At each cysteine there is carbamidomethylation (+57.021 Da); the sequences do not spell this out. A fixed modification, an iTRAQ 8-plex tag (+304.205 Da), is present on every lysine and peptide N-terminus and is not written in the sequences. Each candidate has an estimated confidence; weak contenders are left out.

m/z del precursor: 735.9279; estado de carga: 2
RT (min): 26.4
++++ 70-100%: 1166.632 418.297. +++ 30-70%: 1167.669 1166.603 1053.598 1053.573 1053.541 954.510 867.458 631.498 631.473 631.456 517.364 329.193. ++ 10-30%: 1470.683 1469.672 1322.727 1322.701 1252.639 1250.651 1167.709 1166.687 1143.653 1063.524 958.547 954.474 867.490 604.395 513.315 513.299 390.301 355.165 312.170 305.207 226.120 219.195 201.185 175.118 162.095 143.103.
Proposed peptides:
- IVSPQEALPGR [firm, 99%]
Calculated mass: 1469.8509 Da | Precursor mass error: -6.5 ppm | Explained intensity: 38% | Bonds covered: 6 of 10 | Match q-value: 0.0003 | Measured neutral mass: 1469.841 Da | Order not shown by the fragments: P4-E6, A7-L8, P9-G10
Peak labels: y1 at 175.12 | y3 at 329.19 | y5 at 513.32 | y8 at 867.46 | y9 at 954.51 | y10 at 1053.57 | b1 at 418.30 | b2 at 517.36 | b3 at 604.40 | b6 at 958.55 | y3-NH3 at 312.17 | a1 at 390.30

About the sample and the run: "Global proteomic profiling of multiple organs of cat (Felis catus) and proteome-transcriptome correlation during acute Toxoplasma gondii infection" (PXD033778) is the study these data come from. Organism: Felis catus. Recorded for this sample: time: 7 days post-infection. The proteins had been digested by trypsin. The experiment used TripleTOF 5600 as its mass spectrometer.